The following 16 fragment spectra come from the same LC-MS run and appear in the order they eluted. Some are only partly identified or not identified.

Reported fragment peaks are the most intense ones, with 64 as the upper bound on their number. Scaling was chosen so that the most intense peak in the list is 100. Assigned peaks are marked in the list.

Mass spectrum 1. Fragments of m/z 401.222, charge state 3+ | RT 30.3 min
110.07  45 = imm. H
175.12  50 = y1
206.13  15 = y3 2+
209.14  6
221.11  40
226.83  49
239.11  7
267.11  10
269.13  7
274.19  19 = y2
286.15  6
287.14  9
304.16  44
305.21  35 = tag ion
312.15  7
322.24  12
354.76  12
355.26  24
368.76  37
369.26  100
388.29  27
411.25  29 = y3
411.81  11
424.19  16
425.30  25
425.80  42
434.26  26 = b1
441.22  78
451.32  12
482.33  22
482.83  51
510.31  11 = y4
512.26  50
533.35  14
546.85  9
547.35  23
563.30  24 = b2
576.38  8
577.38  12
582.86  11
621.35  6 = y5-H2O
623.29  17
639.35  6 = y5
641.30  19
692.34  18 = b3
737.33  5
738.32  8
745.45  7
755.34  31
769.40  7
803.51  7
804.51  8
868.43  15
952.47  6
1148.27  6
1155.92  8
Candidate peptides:
1. [TMTpro]-Q[Deamidated]EEVHVR (almost certain, 99%)
Backbone bonds with an ion: 6 of 6
Residues whose order the peaks leave open: none

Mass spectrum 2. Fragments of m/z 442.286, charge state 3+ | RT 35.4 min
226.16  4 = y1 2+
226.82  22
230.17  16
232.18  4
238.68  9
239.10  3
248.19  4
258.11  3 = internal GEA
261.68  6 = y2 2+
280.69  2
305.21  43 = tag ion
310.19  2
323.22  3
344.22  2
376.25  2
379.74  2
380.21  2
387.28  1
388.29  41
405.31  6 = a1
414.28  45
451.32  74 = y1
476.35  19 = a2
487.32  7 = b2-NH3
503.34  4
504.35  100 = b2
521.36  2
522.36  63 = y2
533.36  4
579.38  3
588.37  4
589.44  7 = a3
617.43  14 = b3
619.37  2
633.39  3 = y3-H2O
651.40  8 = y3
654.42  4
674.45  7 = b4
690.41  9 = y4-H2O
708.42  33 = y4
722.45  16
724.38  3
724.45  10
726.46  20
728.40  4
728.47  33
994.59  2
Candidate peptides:
1. K[TMTpro]AIGEAK[TMTpro] (more likely than not, 70%)

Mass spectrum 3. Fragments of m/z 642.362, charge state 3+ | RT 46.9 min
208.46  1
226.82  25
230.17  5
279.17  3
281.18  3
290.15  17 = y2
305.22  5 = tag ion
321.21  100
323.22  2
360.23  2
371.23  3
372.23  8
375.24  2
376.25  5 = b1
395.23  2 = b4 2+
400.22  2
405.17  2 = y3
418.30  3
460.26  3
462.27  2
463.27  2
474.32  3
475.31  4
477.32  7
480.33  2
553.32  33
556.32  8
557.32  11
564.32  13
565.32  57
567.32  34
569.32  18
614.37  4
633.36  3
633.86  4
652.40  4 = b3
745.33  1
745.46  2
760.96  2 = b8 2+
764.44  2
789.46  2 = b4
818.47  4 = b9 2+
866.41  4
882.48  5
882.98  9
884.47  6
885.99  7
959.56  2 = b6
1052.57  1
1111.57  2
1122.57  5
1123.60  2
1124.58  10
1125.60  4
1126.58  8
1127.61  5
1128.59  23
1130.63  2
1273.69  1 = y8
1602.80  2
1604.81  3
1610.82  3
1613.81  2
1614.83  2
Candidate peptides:
1. [TMTpro]-AYIHAVEK[TMTpro]N[Deamidated]DR (about even, 60%)

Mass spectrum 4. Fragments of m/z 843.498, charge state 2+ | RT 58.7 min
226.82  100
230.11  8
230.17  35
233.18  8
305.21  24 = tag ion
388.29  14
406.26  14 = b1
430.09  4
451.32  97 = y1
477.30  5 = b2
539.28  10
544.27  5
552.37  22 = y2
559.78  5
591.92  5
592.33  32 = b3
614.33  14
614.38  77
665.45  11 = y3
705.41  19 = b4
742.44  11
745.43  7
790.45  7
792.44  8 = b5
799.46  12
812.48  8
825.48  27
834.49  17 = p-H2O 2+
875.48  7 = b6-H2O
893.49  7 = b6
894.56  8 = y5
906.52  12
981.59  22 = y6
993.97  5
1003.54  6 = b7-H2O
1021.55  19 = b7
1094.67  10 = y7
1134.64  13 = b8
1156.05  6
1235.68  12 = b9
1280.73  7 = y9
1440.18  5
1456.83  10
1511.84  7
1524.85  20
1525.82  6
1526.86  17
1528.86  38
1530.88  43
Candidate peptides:
1. [TMTpro]-TADLSTQLTK[TMTpro] (almost certain, 99%)
Backbone bonds with an ion: 9 of 9
Residues whose order the peaks leave open: none

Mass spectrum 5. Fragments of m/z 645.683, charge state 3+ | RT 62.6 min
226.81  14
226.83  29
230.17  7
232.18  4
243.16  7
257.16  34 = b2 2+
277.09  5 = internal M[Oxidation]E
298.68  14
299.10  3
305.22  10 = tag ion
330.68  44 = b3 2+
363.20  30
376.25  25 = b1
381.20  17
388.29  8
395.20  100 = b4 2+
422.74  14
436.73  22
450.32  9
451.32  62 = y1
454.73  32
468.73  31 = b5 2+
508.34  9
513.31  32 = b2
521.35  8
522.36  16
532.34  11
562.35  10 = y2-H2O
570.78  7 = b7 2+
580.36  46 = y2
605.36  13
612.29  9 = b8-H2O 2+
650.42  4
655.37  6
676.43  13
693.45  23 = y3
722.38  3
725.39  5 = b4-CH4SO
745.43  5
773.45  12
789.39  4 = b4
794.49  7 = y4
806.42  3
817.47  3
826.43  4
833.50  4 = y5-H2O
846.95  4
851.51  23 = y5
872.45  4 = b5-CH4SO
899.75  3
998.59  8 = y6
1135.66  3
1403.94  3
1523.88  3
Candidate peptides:
1. [TMTpro]-AHM[Oxidation]EFFGTIEK[TMTpro] as its M+1 isotope (almost certain, 99%)
Backbone bonds with an ion: 10 of 10
Protein match: UDP-N-acetylmuramoyl-tripeptide--D-alanyl-D-alanine ligase (murF, Q6MIF5)
Residues: 194-204
Residues whose order the peaks leave open: none

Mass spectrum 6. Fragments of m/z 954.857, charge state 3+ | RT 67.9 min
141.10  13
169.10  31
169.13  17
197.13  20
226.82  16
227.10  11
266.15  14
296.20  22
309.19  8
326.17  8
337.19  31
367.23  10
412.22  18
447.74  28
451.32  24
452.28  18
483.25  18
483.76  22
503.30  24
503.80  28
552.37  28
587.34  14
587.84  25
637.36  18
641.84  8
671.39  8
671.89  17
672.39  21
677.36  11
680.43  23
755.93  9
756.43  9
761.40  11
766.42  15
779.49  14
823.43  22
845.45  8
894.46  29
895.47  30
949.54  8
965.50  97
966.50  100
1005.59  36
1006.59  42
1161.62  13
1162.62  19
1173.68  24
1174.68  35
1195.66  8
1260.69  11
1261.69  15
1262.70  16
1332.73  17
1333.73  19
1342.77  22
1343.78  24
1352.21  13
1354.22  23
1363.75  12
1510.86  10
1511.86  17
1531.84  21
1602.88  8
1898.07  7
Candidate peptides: unidentified

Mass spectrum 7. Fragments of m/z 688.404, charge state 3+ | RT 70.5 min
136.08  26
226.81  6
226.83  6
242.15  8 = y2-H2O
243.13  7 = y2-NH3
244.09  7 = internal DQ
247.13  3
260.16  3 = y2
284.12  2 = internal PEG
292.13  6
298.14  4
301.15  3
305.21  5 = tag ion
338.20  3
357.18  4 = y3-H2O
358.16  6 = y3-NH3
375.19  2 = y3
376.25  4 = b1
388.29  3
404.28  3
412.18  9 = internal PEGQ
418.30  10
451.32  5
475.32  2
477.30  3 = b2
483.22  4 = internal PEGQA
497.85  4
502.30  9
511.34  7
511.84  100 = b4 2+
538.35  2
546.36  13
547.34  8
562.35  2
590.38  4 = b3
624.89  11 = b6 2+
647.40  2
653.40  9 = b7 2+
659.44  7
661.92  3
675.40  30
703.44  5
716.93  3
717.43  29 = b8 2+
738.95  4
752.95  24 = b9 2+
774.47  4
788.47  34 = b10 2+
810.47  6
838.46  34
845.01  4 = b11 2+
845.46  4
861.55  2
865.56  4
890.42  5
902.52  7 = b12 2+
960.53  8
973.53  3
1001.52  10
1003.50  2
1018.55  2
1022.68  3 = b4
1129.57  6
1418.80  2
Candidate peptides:
1. [TMTpro]-ATLK[TMTpro]PEGQAALDQL (almost certain, 99%)
Backbone bonds with an ion: 11 of 13
Residues whose order the peaks leave open: P5-E6, Q13-L14

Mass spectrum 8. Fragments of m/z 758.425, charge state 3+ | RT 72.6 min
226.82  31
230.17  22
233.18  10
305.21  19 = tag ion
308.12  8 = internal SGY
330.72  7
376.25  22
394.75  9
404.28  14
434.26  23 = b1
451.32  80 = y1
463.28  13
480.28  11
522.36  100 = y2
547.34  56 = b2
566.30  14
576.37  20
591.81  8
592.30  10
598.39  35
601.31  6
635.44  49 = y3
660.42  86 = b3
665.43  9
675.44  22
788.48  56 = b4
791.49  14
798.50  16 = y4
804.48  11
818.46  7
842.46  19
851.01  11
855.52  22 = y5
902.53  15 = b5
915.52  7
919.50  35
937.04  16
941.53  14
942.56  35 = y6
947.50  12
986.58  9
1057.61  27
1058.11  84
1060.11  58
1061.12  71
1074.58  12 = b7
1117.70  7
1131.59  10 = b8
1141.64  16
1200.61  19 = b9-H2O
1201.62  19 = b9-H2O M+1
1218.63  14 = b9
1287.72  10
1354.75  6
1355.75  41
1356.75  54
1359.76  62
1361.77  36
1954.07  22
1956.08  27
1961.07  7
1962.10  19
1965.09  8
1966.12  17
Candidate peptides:
1. [TMTpro]-EIIQNGN[Deamidated]GSISGYLAK[TMTpro] (almost certain, 99%)
Backbone bonds with an ion: 14 of 15
Protein match: Putative regulator for granula-associated protein (Bd0223, Q6MR75)
Residues: 89-104
Residues whose order the peaks leave open: G6-N7

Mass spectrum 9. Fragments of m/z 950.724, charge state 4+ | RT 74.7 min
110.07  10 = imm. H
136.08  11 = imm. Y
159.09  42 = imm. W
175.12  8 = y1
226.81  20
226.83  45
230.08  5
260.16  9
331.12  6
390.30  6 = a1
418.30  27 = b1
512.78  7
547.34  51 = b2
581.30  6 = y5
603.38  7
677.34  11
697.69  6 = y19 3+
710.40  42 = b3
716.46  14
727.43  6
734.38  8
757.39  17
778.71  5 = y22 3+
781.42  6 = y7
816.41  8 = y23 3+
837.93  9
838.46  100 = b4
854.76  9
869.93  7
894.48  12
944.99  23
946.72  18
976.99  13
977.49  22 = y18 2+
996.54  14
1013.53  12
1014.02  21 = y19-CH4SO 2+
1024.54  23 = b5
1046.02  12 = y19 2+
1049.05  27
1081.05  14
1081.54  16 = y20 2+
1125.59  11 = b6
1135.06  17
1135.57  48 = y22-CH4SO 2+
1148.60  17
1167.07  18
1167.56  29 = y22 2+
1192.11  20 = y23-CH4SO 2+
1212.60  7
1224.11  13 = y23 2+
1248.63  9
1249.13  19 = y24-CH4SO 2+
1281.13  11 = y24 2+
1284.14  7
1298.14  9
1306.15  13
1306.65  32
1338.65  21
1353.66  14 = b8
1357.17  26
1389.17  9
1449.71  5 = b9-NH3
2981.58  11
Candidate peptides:
1. [TMTpro]-LEYQWTNNIGDAHTIGTRPDN[Deamidated]GM[Oxidation]LSLGVSYR (less likely, 30%)
2. [TMTpro]-LEYQWTNN[Deamidated]IGDAHTIGTRPDNGM[Oxidation]LSLGVSYR (less likely, 20%)
3. [TMTpro]-LEYQWTN[Deamidated]NIGDAHTIGTRPDNGM[Oxidation]LSLGVSYR (less likely, 10%)
4. [TMTpro]-LEYQWTNNIGDAHTIGTRPDNGM[Oxidation]LSLGVSYR as its M+1 isotope (less likely, 10%)

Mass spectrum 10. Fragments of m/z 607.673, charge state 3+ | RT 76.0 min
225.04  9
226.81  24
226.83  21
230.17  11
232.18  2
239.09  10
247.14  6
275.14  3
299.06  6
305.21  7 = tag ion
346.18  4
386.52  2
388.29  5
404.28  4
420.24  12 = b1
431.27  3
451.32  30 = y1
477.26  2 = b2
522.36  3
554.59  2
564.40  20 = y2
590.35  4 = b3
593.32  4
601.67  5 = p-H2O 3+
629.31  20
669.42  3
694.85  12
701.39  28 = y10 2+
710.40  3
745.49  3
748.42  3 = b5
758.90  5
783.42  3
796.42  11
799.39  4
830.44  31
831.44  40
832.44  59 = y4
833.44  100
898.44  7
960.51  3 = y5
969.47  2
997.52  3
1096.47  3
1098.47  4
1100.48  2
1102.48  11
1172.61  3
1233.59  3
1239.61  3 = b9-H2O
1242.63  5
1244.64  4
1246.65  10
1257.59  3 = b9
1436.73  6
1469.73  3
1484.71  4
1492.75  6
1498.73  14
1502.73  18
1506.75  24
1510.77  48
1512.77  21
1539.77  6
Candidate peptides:
1. [TMTpro]-DGISALQMDIK[TMTpro], carrying a sodium ion in place of a proton (+21.982 Da) at an undetermined site (highly likely, 90%)

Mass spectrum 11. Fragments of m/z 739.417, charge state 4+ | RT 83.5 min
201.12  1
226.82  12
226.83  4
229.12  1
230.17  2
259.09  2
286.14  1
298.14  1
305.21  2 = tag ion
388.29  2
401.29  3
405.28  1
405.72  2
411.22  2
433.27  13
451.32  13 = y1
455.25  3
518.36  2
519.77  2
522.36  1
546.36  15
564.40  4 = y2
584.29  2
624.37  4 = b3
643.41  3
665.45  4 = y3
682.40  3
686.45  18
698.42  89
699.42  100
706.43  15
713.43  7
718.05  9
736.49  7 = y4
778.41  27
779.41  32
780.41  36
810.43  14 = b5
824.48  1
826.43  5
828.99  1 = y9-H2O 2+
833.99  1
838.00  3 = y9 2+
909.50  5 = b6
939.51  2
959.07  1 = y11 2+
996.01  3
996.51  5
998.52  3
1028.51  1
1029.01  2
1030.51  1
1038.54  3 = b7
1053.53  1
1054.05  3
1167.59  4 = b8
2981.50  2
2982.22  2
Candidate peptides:
1. [TMTpro]-FTAEGVQ[Deamidated]EIDYK[TMTpro]DIATLK[TMTpro] (highly likely, 90%)
Backbone bonds with an ion: 10 of 17
Residues whose order the peaks leave open: F1-A3, E4-G5, D10-I14

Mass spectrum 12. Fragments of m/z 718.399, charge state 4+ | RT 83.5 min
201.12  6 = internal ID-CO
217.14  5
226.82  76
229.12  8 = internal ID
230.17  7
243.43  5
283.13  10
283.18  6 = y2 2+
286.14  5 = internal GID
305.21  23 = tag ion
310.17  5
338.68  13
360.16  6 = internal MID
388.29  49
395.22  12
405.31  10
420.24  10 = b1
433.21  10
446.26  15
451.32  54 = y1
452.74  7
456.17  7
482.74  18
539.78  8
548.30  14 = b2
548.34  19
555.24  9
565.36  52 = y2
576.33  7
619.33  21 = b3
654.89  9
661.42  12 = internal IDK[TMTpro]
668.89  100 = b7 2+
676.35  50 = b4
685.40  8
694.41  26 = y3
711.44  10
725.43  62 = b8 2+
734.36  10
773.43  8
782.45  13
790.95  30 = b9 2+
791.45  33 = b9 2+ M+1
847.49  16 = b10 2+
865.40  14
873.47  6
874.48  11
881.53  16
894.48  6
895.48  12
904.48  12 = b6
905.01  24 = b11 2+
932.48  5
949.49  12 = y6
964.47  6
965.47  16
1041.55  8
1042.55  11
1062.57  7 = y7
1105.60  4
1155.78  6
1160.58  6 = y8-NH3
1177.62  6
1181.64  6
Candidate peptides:
1. [TMTpro]-DQAGIDK[TMTpro]IMIDLD[Dehydrated]GTENK[TMTpro] (about even, 45%)
2. [TMTpro]-DQAGIDK[TMTpro]IMIDLDGT[Dehydrated]ENK[TMTpro] (about even, 40%)
Too few site-determining ions to place the modification firmly.

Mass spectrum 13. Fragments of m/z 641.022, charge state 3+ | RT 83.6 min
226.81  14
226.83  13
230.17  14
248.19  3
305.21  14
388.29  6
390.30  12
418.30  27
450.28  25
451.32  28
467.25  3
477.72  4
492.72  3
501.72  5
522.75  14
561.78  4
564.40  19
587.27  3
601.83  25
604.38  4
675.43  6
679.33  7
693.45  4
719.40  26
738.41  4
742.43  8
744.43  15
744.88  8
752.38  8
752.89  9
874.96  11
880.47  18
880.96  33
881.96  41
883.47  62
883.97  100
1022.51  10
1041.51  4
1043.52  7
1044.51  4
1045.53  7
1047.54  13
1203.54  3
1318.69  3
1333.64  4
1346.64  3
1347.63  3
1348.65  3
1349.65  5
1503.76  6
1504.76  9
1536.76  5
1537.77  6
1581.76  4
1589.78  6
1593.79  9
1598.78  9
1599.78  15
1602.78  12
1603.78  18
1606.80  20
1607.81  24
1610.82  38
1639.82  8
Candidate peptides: none found

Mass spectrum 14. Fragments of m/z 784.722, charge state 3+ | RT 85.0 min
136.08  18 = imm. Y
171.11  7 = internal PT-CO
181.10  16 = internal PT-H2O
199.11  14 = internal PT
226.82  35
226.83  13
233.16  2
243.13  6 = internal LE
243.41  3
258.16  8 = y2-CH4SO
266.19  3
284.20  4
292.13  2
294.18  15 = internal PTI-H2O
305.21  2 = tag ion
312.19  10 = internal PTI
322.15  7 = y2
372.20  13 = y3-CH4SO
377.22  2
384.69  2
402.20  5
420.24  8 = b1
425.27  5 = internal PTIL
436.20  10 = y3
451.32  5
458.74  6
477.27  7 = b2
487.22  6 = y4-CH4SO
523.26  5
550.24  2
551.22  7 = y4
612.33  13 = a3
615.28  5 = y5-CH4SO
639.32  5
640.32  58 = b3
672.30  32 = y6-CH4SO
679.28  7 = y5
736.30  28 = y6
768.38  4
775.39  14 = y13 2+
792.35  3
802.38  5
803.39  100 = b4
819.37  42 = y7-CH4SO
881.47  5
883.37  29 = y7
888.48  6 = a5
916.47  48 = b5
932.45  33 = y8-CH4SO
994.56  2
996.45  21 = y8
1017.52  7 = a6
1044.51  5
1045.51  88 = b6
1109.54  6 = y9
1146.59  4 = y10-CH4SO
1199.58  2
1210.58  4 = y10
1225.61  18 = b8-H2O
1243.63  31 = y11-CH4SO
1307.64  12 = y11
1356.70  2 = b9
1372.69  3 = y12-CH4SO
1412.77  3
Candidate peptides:
1. [TMTpro]-DGYYLEPTILFGQN[Deamidated]NM[Oxidation]R (more likely than not, 75%)
2. [TMTpro]-DGYYLEPTILFGQ[Deamidated]NNM[Oxidation]R (less likely, 25%)
Too few site-determining ions to place the modification firmly.

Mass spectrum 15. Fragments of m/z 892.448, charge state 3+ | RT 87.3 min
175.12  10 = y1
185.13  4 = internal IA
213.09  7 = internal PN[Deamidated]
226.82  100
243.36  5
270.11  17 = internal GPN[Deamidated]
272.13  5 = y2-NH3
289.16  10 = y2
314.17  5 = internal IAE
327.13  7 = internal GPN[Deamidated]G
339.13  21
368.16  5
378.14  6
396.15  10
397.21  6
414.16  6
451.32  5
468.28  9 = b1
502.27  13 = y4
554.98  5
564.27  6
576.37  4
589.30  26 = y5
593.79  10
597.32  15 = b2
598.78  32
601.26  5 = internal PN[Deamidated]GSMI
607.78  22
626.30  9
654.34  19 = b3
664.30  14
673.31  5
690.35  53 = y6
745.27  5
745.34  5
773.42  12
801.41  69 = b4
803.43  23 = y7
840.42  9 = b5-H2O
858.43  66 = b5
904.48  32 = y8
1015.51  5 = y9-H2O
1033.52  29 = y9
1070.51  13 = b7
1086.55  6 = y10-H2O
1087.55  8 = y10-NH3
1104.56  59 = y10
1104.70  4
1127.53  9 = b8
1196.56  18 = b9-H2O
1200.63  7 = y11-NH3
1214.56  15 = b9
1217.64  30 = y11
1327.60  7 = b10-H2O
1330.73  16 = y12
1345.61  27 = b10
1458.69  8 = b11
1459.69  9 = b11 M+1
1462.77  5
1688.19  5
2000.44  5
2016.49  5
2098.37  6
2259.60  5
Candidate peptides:
1. [TMTpro]-YEGFGPN[Deamidated]GSMIIAETLTSNVNR (highly likely, 95%)
Backbone bonds with an ion: 19 of 21
Residues whose order the peaks leave open: P6-N7, N19-V20

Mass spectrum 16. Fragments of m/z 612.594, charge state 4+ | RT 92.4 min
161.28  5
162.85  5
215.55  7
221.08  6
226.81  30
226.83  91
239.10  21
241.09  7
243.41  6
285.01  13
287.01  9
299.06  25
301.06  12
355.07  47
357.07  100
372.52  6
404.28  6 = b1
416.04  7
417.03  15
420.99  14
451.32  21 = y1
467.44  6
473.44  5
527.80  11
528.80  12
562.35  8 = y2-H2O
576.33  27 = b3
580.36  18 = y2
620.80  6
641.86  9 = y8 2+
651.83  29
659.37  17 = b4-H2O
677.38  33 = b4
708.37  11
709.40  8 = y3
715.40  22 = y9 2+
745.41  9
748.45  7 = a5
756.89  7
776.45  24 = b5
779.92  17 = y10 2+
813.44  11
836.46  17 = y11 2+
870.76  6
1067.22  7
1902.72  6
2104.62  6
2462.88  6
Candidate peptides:
1. [TMTpro]-VGDTVIEFDLPLLEEK[TMTpro] with a sodium ion in place of a proton (+21.982 Da); the site is not settled (highly likely, 90%)

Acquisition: Proteolytic enzyme: trypsin. Acquired on Orbitrap Fusion Lumos.